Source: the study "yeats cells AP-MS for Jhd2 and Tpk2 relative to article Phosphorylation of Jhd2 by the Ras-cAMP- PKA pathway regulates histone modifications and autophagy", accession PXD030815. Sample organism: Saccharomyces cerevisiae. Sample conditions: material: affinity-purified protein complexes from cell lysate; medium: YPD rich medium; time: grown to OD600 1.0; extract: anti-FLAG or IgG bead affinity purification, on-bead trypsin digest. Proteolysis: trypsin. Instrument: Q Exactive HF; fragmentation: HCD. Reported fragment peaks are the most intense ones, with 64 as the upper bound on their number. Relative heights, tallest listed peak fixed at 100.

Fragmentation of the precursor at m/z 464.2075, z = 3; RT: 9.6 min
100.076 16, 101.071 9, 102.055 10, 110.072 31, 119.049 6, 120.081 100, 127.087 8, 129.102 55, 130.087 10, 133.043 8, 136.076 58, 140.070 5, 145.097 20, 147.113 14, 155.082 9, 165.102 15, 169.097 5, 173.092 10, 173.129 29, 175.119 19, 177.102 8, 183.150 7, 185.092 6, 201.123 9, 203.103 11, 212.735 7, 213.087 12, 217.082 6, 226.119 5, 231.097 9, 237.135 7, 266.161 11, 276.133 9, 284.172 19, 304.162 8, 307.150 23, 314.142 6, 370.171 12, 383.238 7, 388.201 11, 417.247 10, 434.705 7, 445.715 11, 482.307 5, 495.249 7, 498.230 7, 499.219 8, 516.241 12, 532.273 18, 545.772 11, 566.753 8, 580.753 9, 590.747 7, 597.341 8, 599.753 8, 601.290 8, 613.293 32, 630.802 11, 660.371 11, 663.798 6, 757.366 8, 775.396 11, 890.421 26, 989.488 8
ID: FQDDQC[Carbamidomethyl]DVVHK
Chance of being right: 98%
Mods: carbamidomethylation on C6; Error: +1.7 ppm; Source protein: Eukaryotic translation initiation factor 1A (TIF11, P38912); Termini: one end was not made by the enzyme
Ion assignments:
147.113 → y1
284.172 → y2
383.238 → y3
482.307 → y4
597.341 → y5
757.366 → y6
276.133 → b2
129.102 → y1-18
130.087 → y1-17
266.161 → y2-18
434.705 → y7-17^2
101.071 → Q immonium
110.072 → H immonium
120.081 → F immonium
133.043 → C(cam) immonium